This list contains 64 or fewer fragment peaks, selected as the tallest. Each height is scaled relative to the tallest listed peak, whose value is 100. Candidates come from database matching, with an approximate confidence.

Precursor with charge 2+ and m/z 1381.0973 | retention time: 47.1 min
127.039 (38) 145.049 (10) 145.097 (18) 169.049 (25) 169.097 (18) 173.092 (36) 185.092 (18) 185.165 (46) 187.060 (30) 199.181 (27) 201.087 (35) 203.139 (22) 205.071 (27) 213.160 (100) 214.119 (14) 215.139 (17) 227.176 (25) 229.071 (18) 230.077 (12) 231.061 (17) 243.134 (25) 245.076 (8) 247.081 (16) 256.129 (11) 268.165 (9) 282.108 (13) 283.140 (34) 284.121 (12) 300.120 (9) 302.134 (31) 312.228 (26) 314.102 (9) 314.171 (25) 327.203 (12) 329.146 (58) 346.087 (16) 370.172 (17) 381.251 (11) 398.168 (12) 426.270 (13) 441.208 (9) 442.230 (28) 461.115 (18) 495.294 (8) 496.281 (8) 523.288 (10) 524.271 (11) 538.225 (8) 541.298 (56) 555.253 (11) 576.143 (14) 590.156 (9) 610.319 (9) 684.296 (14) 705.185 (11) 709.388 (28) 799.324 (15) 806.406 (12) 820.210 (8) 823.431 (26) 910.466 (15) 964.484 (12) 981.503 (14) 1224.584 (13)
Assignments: y2 +LA at 203.139, b2 +VL at 213.160, b3 +V at 312.228, b4 +N at 426.270, b5 +D at 541.298, b7 +PA at 709.388, b8 +N at 823.431, b9 +S at 910.466, b10 +A at 981.503, b12 +NE at 1224.584, b5-H2O at 523.288, b5-NH3 at 524.271, b8-NH3 at 806.406, a2 at 185.165, PAN internal at 283.140, TAE internal at 302.134, AEL internal at 314.171, LVN internal at 327.203, VND internal at 329.146, DDD internal at 346.087, PANS internal at 370.172, NDPA internal at 398.168, PANSA internal at 441.208, LVND internal at 442.230, DDDD internal at 461.115, PANSAN internal at 555.253
Best candidate: VLVNDPANSANEDEDDDDDTTAELLA 90%
Mods: none | Chemical formula: C111H173N29O53 | Monoisotopic mass: 2760.1734 Da | Error: +2.4 ppm | Matched intensity: 51% | Neutral mass: 2760.180 Da | Termini: one end was not made by the enzyme

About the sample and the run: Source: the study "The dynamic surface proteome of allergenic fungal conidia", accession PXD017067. Experimental condition: organism: Alternaria alternata; material: resting conidia. Digestion enzyme: trypsin. Spectra were acquired on Q Exactive.